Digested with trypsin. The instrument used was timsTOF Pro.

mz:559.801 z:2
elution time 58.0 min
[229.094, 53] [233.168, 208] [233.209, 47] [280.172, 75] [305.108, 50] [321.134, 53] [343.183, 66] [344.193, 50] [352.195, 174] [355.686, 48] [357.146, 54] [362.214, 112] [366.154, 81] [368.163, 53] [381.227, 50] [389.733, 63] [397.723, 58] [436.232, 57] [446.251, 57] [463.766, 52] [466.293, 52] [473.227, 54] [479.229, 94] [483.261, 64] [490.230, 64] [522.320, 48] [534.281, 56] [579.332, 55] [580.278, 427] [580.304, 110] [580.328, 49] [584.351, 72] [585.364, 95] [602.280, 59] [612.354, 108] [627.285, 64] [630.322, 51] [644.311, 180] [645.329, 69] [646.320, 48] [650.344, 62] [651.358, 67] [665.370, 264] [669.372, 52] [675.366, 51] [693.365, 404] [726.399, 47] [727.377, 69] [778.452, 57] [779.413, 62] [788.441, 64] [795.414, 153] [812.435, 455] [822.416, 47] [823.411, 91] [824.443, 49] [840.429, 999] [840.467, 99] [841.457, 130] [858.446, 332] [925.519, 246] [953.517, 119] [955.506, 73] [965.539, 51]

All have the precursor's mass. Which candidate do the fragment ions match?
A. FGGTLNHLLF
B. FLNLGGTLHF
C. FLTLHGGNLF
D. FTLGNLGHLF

Answer: C

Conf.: confident
Assigned peaks: 644.311 [y6]; 858.446 [y8]; 362.214 [b3]; 612.354 [b5]; 669.372 [b6]; 726.399 [b7]; 840.429 [b8]; 953.517 [b9]; 490.230 [y5-17]; 627.285 [y6-17]; 344.193 [b3-18]; 651.358 [b6-18]; 822.416 [b8-18]; 823.411 [b8-17]; 233.168 [a2]; 584.351 [a5]; 925.519 [a9]; 229.094 [int. GGN]; 352.195 [int. TLH]; 366.154 [int. HGGN]